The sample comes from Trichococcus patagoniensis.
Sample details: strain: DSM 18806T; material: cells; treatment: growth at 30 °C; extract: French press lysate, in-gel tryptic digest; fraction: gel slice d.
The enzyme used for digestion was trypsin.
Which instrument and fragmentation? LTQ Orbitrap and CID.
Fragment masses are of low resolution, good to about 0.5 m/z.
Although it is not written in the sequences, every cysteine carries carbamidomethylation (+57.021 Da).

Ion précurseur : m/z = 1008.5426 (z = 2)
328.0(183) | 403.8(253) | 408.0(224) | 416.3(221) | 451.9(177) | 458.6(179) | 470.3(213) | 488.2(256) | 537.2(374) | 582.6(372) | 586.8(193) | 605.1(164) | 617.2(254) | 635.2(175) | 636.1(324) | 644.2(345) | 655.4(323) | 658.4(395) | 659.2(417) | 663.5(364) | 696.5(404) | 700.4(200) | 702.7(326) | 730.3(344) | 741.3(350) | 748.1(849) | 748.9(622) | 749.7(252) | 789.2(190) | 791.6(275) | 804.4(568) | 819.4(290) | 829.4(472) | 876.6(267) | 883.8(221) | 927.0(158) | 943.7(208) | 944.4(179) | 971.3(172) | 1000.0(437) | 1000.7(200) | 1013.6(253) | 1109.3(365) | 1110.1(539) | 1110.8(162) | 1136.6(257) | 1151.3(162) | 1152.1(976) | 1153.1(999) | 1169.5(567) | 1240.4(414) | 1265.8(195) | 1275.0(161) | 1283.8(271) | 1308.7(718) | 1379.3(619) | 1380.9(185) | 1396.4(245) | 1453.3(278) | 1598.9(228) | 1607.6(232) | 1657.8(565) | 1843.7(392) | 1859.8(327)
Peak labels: 488.2 is y_4, 644.2 is y_5 +R, 537.2 is y_9++, 1169.5 is y_10 +P, 635.2 is y_11++ +V, 663.5 is y_12++ +G, 1396.4 is y_13 +A, 748.1 is b_7, 944.4 is b_9 +VP, 1657.8 is b_15, 470.3 is y_4-H2O, 1607.6 is y_15-NH3, 730.3 is b_7-H2O, 819.4 is a_8, 829.4 is b_15++ or b_8-H2O
Likeliest peptide: IMFEVAGVPEEVAREALR
Est. probability: 0.98
Other candidates: none close
Chemical formula: C89H146N24O27S
Monoisotopic mass: 2015.0510 Da
Precursor error: +9.7 ppm
Share of listed intensity explained: 25%
Bonds covered: 8 of 17
Protein's organism: Trichococcus patagoniensis
Stretches of unproven order: I1-V5, E10-A13, A16-R18